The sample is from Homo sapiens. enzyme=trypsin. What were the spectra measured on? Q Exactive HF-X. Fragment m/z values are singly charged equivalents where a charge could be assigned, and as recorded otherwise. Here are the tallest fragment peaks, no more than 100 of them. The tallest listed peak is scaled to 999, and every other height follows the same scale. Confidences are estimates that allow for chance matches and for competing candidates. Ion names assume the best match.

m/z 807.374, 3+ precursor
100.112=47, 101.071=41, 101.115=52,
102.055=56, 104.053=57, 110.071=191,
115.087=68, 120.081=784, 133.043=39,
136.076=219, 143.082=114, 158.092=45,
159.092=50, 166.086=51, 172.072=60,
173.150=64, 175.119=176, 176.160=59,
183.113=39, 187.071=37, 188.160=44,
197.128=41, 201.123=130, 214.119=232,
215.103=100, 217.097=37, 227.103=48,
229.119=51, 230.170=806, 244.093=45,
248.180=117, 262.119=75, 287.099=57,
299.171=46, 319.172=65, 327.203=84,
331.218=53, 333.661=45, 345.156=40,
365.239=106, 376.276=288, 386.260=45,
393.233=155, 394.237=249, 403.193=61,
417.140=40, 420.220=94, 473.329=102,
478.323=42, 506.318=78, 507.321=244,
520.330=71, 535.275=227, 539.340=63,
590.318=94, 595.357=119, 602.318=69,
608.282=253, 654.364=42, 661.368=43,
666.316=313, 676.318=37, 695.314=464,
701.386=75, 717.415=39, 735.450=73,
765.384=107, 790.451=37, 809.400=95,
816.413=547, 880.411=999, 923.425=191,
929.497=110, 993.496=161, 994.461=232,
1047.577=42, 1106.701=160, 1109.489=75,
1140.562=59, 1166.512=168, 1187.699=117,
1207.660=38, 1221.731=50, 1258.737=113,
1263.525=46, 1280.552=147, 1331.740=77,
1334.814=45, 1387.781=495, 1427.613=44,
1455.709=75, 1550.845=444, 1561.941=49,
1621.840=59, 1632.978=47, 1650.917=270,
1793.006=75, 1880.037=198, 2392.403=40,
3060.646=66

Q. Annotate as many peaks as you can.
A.
| m/z | ion |
|---|---|
| 175.119 | y1 |
| 319.172 | y3 |
| 420.220 | y4 |
| 608.282 | y6 |
| 695.314 | y7 |
| 923.425 | y9 |
| 994.461 | y10 |
| 1109.489 | y11 |
| 1166.512 | y12 |
| 1280.552 | y13 |
| 1427.613 | y14 |
| 331.218 | b1 |
| 535.275 | b3 |
| 666.316 | b4 |
| 765.384 | b5 |
| 880.411 | b6 |
| 993.496 | b7 |
| 1140.562 | b8 |
| 158.092 | y1-NH3 |
| 403.193 | y4-NH3 |
| 1263.525 | y13-NH3 |
| 602.318 | b4-CH4SO |
| 701.386 | b5-CH4SO |
| 816.413 | b6-CH4SO |
| 929.497 | b7-CH4SO |
| 244.093 | GDA internal |
| 287.099 | NGD internal |
| 104.053 | imm M |
| 120.081 | imm F |
| 230.170 | whole tag |

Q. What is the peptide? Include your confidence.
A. [TMT6plex]-TM[Oxidation]GMVDIFNGDADLSGMTGSR, 95%